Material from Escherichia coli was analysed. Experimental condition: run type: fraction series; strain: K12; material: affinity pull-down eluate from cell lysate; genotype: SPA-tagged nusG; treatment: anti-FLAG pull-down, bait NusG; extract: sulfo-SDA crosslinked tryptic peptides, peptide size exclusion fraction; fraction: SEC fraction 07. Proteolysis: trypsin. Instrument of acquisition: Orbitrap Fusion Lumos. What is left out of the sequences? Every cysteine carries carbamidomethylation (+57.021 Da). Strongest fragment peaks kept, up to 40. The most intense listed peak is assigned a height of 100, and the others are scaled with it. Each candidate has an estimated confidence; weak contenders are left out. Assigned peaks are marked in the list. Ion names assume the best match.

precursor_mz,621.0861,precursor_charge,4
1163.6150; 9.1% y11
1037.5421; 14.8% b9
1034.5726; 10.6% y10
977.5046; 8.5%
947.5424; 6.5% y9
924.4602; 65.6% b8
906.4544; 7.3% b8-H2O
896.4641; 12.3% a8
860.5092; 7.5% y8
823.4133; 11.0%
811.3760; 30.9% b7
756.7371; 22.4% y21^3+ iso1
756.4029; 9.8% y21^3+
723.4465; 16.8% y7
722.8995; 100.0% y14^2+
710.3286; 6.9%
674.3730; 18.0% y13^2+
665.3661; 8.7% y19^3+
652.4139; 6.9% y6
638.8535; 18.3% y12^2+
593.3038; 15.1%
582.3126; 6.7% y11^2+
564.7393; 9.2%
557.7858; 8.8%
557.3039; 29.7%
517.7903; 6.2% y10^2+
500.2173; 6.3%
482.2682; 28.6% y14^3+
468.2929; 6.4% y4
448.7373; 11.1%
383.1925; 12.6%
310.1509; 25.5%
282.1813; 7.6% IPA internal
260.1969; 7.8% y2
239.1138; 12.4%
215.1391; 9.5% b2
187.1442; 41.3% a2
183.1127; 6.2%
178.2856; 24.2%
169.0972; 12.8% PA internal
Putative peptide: TLCLHEGIIPALESSHALAHALK
P(correct): 99%
Calculated monoisotopic mass: 2480.3210 Da; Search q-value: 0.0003; From protein: Tryptophan synthase beta chain (trpB, Q8X7B6); Position in protein: 338-360; Organism: Escherichia coli; Stretches of unproven order: T1-L2, C3-L4, H5-G7, L18-A19, H20-A21, L22-K23